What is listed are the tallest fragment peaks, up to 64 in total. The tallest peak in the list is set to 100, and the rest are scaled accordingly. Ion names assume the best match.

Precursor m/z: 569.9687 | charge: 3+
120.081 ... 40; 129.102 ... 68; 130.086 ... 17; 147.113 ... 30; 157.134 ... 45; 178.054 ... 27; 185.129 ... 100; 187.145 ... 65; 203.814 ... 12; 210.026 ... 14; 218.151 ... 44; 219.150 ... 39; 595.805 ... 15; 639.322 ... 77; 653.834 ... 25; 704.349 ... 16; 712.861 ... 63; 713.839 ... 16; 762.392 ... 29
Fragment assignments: 185.129 [b2] | 639.322 [y12++] | 129.102 [y1-H2O] | 712.861 [y13++] | 157.134 [a2] | 218.151 [y2] | 120.081 [immonium F] | 147.113 [y1] | 762.392 [y14++] | 130.086 [y1-NH3] | 704.349 [y13-NH3++] | 595.805 [y11++]
Best candidate: IAVFSENADTAKKDAK [very likely, 90%]
Modifications: none | Formula: C74H122N20O26 | Error: +0.2 ppm | Explained intensity: 73% | Cleavages seen: 6 of 15 | Observed mass: 1706.884 Da | Order not shown by the fragments: I1-A2, E6-D14

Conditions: Organism of origin: Flavobacterium johnsoniae. Conditions of this sample: strain: CJ1827 (streptomycin-resistant derivative of ATCC 17061); material: cell lysate; medium: Casitone Yeast Extract (CYE); extract: anti-GFP co-immunoprecipitation after DSSO cross-linking. The proteins were cleaved with trypsin. Recorded on Q Exactive Plus. These are deconvoluted peaks, so an ion of higher charge, the precursor included, can appear at its 1+ m/z.